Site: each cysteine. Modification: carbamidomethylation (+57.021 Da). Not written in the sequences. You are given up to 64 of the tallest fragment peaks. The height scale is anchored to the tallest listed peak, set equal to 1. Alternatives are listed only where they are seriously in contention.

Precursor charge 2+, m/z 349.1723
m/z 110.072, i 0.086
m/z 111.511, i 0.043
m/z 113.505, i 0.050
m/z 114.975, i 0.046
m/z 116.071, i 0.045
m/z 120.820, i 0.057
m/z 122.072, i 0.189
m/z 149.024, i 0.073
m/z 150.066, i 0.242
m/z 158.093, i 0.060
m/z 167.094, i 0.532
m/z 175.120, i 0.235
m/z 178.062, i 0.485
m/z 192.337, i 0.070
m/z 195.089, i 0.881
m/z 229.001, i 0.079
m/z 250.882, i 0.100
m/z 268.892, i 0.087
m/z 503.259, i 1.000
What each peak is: 110.072 -> Imm-H, 158.093 -> y1-NH3, 167.094 -> a2, 175.120 -> y1, 195.089 -> b2, 503.259 -> y5
Possible sequences:
1) GHPGSSR (confidence 60%)

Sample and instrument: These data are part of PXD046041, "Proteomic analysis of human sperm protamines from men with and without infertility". The analysed material came from Homo sapiens. Conditions of this sample: material: sperm; extract: acid-extracted protamines, gel bands of protamine 1 and 2. Cleavage enzyme: trypsin. What were the spectra measured on? Orbitrap Fusion Lumos.